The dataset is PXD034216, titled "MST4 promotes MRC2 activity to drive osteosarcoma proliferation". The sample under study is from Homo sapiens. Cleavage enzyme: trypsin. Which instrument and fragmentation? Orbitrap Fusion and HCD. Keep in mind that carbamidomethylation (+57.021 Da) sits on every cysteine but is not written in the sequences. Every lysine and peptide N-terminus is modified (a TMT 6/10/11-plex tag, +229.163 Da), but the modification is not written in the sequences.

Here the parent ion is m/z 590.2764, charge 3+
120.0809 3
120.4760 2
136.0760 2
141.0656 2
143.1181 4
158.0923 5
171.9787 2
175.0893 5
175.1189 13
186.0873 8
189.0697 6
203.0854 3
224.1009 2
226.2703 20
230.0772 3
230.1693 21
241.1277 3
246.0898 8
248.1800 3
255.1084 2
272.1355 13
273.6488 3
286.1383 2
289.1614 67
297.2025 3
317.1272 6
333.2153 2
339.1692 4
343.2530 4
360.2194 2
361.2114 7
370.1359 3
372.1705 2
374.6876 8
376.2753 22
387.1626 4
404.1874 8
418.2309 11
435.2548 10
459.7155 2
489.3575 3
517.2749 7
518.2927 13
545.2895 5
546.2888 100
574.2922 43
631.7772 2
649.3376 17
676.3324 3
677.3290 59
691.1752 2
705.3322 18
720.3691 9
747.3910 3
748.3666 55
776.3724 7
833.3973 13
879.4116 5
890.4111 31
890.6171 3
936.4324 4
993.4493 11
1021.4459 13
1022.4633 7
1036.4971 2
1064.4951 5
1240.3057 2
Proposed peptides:
#1 MGQMAMGGAMGIN(+0.98)NR	very high
Modifications: deamidation on N13
Chemical formula: C67[13C]4H122N21[15N]O22S4
Theoretical neutral mass: 1767.8091 Da
Error: -1.0 ppm
Intensity explained: 81%
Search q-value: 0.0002
Protein's organism: Homo sapiens
Matched peaks:
- 158.09: y1-NH3+
- 175.09: internal MA-CO
- 175.12: y1+
- 186.09: internal GQ
- 189.07: internal MG
- 203.09: internal MA
- 230.08: internal N(+0.98)N
- 230.17: intact tag
- 246.09: internal MGG
- 272.14: y2-NH3+
- 286.14: internal GIN(+0.98)
- 289.16: y2+
- 317.13: internal GQM
- 333.22: a1+
- 361.21: b1+
- 387.16: y3-NH3+
- 404.19: y3+
- 418.23: b2+
- 517.27: y4+
- 518.29: a3+
- 546.29: b3+
- 574.29: y5+
- 649.34: a4+
- 677.33: b4+
- 705.33: y6+
- 720.37: a5+
- 748.37: b5+
- 776.37: y7+
- 833.40: y8+
- 879.41: b6+
- 890.41: y9+
- 936.43: b7+
- 993.45: b8+
- 1021.45: y10+
- 1036.50: a9+
- 1064.50: b9+